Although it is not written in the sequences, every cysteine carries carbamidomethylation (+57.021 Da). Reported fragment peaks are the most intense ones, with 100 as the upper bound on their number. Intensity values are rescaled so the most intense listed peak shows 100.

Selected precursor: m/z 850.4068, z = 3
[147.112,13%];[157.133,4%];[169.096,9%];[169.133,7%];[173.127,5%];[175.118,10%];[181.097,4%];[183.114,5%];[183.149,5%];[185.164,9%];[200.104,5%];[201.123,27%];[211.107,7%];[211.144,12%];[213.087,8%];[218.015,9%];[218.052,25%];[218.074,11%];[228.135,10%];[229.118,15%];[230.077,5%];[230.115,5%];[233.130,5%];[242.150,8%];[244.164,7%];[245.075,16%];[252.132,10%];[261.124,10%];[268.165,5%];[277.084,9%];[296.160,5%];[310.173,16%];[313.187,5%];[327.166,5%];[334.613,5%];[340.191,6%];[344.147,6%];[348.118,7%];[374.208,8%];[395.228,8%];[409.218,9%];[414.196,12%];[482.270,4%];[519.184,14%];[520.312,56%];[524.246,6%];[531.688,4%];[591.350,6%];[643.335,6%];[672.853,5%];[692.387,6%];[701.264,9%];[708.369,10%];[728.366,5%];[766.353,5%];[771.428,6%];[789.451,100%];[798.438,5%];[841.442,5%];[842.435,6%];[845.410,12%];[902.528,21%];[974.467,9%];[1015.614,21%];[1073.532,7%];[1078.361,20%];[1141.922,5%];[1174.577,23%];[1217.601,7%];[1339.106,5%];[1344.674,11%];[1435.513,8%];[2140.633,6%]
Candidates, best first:
1. M[Oxidation]ENQSENNDIDEVIIPTAPLYK (secure)
Chemical formula: C109H173N27O41S; Calculated monoisotopic mass: 2548.2003 Da; Bonds covered: 12 of 21; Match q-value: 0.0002; Protein: Tumor susceptibility gene 101 protein (TSG101, Q99816); Species: Homo sapiens; Precursor neutral mass: 2548.199 Da; Order not fixed by the main ion series: M1-E2, N3-Q4, S5-D9, I10-E12, P19-L20
Marked peaks:
y1	147.112
b2-CH4SO	213.087
b2	277.084
y2	310.173
PLY internal	374.208
y7^2	395.228
b4	519.184
y4	520.312
y5	591.350
y6	692.387
y7-H2O	771.428
y7	789.451
y15-NH3^2	842.435
y8	902.528
y9	1015.614
b9	1078.361
b12	1435.513

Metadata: Derived from Homo sapiens. Sample conditions: material: cells; extract: streptavidin pull-down of biotinylated proteins. The digesting enzyme was trypsin. Analysis was carried out on Q Exactive HF. Fragment m/z values are singly charged equivalents where a charge could be assigned, and as recorded otherwise.